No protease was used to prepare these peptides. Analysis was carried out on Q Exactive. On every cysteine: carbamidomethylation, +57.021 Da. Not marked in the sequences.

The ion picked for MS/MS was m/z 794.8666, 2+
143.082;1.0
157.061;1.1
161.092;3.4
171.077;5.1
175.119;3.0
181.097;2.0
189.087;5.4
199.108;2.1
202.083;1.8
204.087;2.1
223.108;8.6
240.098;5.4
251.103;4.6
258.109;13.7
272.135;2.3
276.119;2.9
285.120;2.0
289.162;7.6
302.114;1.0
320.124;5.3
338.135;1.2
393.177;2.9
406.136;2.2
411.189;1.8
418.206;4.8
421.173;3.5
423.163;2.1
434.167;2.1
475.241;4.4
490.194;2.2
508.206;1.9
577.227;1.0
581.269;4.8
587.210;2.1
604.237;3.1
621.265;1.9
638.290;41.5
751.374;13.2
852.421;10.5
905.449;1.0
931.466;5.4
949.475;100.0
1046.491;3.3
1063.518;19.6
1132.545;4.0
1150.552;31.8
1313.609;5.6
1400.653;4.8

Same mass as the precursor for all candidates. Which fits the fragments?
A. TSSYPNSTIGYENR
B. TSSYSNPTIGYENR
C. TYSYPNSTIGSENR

Best fit: B
The number of matched b and y ions is 12 for A, 15 for B and 3 for C.

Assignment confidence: 99%
Assignments: a2 (161.092), b2-H2O (171.077), y1 (175.119), PT-H2O internal (181.097), b2 (189.087), PT internal (199.108), SN internal (202.083), SY-CO internal (223.108), SY internal (251.103), b3-H2O (258.109), y2-NH3 (272.135), b3 (276.119), y2 (289.162), SSY-H2O internal (320.124), SSY internal (338.135), y3 (418.206), b4-H2O (421.173), y8++ (475.241), b5-H2O (508.206), y4 (581.269), y5-NH3 (621.265), y5 (638.290), y6 (751.374), y7 (852.421), y8-H2O (931.466), y8 (949.475), y9-NH3 (1046.491), y9 (1063.518), y10-H2O (1132.545), y10 (1150.552), y11 (1313.609), y12 (1400.653)